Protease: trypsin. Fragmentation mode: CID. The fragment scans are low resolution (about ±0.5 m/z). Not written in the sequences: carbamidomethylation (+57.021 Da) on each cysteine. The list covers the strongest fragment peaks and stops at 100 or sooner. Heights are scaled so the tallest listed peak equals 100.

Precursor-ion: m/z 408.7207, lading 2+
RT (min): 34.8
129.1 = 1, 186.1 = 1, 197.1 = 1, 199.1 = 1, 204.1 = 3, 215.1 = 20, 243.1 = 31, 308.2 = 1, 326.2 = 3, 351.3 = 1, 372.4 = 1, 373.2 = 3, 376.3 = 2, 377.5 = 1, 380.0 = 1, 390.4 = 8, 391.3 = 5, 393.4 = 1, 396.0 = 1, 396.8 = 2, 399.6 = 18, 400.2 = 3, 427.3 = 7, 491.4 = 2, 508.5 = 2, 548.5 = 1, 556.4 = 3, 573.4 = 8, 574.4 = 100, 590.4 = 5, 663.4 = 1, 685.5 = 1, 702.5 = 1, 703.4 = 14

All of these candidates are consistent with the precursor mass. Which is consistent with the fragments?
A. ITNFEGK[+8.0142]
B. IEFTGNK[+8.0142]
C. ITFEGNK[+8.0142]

Final answer: B, IEFTGNK[+8.0142].

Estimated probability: 99%
Explained peaks: {"a2+": 215.1, "b2+": 243.1, "y3+": 326.2, "b3-NH3+": 373.2, "b3+": 390.4, "p-H2O++": 399.6, "y4+": 427.3, "y5-H2O+": 556.4, "y5+": 574.4, "y6+": 703.4}